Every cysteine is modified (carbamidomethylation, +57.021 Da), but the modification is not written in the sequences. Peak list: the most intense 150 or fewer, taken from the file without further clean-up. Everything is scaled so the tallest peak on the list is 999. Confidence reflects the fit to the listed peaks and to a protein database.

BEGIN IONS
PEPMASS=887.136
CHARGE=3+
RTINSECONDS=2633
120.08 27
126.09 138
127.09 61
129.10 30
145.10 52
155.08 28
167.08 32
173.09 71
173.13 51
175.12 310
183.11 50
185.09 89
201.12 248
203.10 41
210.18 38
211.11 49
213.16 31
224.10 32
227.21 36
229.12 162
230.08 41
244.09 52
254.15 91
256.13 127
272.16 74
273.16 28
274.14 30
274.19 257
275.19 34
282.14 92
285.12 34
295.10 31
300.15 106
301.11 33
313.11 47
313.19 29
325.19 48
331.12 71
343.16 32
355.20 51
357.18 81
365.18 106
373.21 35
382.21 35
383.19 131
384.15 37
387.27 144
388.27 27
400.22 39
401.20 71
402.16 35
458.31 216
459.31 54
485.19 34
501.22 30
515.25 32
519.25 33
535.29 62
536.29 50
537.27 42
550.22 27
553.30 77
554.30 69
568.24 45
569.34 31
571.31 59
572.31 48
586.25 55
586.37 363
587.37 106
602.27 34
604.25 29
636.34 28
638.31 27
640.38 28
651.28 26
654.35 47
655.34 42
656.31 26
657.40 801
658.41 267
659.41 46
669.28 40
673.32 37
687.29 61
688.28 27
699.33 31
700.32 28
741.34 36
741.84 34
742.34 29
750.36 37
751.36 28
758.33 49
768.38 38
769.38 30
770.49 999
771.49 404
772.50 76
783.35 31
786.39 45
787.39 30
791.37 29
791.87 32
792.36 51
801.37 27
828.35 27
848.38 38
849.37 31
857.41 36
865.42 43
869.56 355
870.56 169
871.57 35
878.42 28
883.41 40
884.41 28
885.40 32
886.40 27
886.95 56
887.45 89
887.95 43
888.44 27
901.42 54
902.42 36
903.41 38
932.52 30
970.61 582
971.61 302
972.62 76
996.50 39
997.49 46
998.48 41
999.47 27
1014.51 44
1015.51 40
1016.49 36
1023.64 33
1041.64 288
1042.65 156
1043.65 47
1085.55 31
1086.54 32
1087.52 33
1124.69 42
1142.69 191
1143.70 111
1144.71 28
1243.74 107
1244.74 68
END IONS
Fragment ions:
175.12: y1+
274.19: y2+
387.27: y3+
458.31: y4+
586.37: y5+
657.40: y6+
770.49: y7+
869.56: y8+
970.61: y9+
1041.64: y10+
1142.69: y11+
1243.74: y12+
229.12: b2+
300.15: b3+
401.20: b4+
571.31: b5+
786.39: b7+
901.42: b8+
1014.51: b9+
1085.55: b10+
569.34: y5-NH3+
640.38: y6-NH3+
211.11: b2-H2O+
282.14: b3-H2O+
383.19: b4-H2O+
553.30: b5-H2O+
654.35: b6-H2O+
768.38: b7-H2O+
883.41: b8-H2O+
996.50: b9-H2O+
699.33: b14-H2O++
201.12: a2+
272.16: a3+
373.21: a4+
145.10: internal AT-CO
155.08: internal AT-H2O
173.09: internal AT
185.09: internal TT-H2O
203.10: internal TT
213.16: internal VL
230.08: internal ND
244.09: internal AGD
301.11: internal AGDG
313.11: internal TND-H2O
313.19: internal LAQ
331.12: internal TND
357.18: internal DIAG
126.09: imm. K(ac)-NH3
275.19: y2+ 13C
388.27: y3+ 13C
459.31: y4+ 13C
572.31: b5+ 13C
587.37: y5+ 13C
655.34: b6-H2O+ 13C
658.41: y6+ 13C
659.41: y6+ 13C2
769.38: b7-H2O+ 13C
771.49: y7+ 13C
772.50: y7+ 13C2
787.39: b7+ 13C
870.56: y8+ 13C
884.41: b8-H2O+ 13C
902.42: b8+ 13C
971.61: y9+ 13C
972.62: y9+ 13C2
1015.51: b9+ 13C
1042.65: y10+ 13C
1043.65: y10+ 13C2
1143.70: y11+ 13C
1244.74: y12+ 13C
Peptide call: EVATK[Acetyl]TNDIAGDGTTTATVLAQALVR selected as M+1 (0.99)
Elemental formula: C112H192N32O42 | Protein's organism: Streptomyces coelicolor

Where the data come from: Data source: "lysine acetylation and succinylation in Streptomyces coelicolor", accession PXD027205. Sample origin: Streptomyces coelicolor. Recorded for this sample: strain: M145; material: mycelium cells; medium: TSB with 50 mM glucose; time: log phase, 2 days. The digesting enzyme was trypsin. Fragment spectra were generated by HCD and measured on Q Exactive HF-X.